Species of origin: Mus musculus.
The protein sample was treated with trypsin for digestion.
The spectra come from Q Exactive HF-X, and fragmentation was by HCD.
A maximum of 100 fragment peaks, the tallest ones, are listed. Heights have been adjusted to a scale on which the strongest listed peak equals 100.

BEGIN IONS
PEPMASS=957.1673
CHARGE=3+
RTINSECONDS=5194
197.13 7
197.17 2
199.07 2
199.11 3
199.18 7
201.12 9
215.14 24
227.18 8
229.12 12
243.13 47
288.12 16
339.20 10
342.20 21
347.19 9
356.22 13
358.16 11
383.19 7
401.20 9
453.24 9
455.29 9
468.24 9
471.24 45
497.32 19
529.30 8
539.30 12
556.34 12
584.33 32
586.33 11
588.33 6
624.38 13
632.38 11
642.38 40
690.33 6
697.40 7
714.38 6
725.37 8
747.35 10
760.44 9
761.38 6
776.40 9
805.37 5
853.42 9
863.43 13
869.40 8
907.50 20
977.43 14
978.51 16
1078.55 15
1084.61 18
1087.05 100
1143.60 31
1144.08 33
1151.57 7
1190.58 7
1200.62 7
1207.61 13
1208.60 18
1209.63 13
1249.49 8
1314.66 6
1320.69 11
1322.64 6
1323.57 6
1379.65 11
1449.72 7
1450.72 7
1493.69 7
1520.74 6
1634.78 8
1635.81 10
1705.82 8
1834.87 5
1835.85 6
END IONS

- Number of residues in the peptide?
  Its length is 26 residues.

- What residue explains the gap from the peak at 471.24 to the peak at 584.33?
  A residue mass of 113.08, that of leucine or isoleucine (L/I), matches the observed gap of 113.09.

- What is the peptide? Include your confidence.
    LELDILPLQEANAELSEKSGMLQAEK: 99%

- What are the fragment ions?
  {"y(3)": 347.19, "y(5)": 588.33, "y(7)": 776.40, "y(8)": 863.43, "y(11)": 1207.61, "y(12)": 1320.69, "y(13)": 1449.72, "y(13) 2+": 725.37, "y(14)": 1520.74, "y(15)": 1634.78, "y(16)": 1705.82, "y(16) 2+": 853.42, "y(17)": 1834.87, "y(20) 2+": 1087.05, "y(21) 2+": 1143.60, "b(2)": 243.13, "b(3)": 356.22, "b(4)": 471.24, "b(5)": 584.33, "b(6)": 697.40, "y(11)-NH3": 1190.58, "y(20)-NH3 2+": 1078.55, "b(4)-H2O": 453.24, "a(2)": 215.14, "a(5)": 556.34, "internal IL-CO": 199.18, "internal LS": 201.12, "internal IL": 227.18, "internal LD": 229.12, "internal PLQ": 339.20, "internal LDI": 342.20, "internal ELD": 358.16, "internal AELS": 401.20, "internal LDIL": 455.29, "y(13) isotope": 1450.72}

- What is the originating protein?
  Nucleoprotein TPR (Tpr, F6ZDS4), residues 1374 to 1399.